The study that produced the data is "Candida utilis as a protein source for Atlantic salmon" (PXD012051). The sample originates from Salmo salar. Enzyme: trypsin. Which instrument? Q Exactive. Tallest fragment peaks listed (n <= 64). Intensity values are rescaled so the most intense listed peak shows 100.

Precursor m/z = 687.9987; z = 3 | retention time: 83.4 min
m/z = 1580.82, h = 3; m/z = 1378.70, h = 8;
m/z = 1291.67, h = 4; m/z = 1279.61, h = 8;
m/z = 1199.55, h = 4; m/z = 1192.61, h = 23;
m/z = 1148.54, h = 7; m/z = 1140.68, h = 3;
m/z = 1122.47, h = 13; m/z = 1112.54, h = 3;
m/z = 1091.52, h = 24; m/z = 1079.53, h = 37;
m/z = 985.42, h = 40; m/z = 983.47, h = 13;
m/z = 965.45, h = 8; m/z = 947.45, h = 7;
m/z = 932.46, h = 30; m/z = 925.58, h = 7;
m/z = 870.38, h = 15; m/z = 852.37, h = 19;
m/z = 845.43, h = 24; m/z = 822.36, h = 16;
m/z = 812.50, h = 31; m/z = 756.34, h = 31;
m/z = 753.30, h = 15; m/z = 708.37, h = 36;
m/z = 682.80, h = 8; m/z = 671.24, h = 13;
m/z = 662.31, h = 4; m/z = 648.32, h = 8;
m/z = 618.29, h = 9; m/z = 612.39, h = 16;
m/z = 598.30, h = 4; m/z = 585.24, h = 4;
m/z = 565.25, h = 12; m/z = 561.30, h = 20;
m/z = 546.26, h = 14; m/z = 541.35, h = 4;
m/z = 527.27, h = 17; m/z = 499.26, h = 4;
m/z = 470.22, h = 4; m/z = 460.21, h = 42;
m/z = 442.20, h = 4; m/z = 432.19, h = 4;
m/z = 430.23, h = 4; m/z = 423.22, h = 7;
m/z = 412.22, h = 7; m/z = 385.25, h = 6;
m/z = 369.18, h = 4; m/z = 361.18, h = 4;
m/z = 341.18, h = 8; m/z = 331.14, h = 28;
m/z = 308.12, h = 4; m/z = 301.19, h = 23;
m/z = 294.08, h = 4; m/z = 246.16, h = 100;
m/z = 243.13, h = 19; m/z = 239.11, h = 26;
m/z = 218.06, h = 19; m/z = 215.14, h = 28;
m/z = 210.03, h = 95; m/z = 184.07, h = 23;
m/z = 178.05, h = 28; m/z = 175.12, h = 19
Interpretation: HTMNAESVIFSHFTVDAR [99%]
Modified residues: none
Calculated monoisotopic mass: 2060.9738 Da
Mass error: +0.2 ppm
Intensity explained: 38%
Protein match: Apolipoprotein B-100 (apoba, A0A1S3SQ44)
Position in protein: 2904-2921
Taxon: Salmo salar
Peaks accounted for: 175.12 y1; 239.11 b2; 246.16 y2; 361.18 y3; 423.22 y7 2+; 561.30 y5; 708.37 y6; 753.30 b7-H2O; 845.43 y7; 852.37 b8-H2O; 870.38 b8; 932.46 y8; 965.45 b9-H2O; 983.47 b9; 1079.53 y9; 1192.61 y10; 1199.55 b11-H2O; 1378.70 y12